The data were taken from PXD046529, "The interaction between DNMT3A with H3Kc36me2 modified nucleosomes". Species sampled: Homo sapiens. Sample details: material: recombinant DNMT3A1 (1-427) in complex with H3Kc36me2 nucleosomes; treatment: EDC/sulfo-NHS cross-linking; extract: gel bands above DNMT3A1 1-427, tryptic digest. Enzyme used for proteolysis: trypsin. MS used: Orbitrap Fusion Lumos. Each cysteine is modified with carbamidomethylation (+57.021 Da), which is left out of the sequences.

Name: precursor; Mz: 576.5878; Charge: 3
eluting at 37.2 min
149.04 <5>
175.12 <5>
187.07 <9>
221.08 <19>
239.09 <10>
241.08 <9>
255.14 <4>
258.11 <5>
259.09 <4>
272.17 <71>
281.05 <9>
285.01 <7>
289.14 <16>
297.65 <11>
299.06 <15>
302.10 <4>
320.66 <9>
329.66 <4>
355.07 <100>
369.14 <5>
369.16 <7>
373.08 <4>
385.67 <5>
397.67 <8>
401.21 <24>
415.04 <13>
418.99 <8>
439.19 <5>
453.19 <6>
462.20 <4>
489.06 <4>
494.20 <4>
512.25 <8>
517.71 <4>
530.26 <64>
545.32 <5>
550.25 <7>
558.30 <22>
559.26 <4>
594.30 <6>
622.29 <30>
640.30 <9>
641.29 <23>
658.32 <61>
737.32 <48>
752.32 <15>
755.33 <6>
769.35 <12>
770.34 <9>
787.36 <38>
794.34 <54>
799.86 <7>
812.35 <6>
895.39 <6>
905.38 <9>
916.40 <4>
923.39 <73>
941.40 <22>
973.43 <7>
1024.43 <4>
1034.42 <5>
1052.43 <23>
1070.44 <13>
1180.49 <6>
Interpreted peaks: 175.12 [y1] | 187.07 [int GE] | 241.08 [b2-H2O] | 255.14 [y2-NH3] | 258.11 [int EQ] | 259.09 [b2] | 272.17 [y2] | 302.10 [int DGE] | 320.66 [b5++] | 329.66 [y5++] | 369.16 [b6-H2O++] | 385.67 [y6-NH3++] | 397.67 [b7-H2O++] | 401.21 [y3] | 462.20 [b8-H2O++] | 494.20 [b4-H2O] | 512.25 [y4-H2O] | 530.26 [y4] | 622.29 [b5-H2O] | 640.30 [b5] | 641.29 [y5-NH3] | 658.32 [y5] | 737.32 [b6-H2O] | 755.33 [b6] | 769.35 [y6-H2O] | 787.36 [y6] | 794.34 [b7-H2O] | 799.86 [y13++] | 812.35 [b7] | 916.40 [y7] | 923.39 [b8-H2O] | 941.40 [b8] | 973.43 [y8] | 1052.43 [b9-H2O] | 1070.44 [b9] | 1180.49 [b10-H2O]
Suggested sequence: EED[Dehydrated]RKDGEEQEEPR (low); or EE[Dehydrated]DRKDGEEQEEPR (very low)
Too few site-determining ions to place the modification firmly.